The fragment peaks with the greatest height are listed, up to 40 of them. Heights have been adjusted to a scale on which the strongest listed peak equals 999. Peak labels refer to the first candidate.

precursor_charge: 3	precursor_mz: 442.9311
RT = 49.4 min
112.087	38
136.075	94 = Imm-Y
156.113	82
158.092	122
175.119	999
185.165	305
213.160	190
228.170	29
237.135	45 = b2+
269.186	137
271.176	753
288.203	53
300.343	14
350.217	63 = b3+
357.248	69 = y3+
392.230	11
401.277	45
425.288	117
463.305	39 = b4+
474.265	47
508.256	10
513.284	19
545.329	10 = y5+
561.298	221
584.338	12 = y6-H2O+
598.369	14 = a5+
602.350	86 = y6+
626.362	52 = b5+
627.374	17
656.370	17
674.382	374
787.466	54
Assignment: VHILYVGSTPLK
How sure: 90%
Modified residues: none | Bond coverage: 7 of 11 | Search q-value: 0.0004 | Source protein: Exosome complex component CSL4 (Exosc1, Q9DAA6) | Residues: 85-96 | Protein's organism: Mus musculus | Precursor neutral mass: 1325.771 Da

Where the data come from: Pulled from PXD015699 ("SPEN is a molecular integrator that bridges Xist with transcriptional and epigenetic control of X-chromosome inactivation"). Species: Mus musculus. Recorded for this sample: material: nuclear extract; extract: GFP-trap immunoprecipitate. The sample was digested using trypsin. The spectra come from Q Exactive HF-X, and fragmentation was by HCD.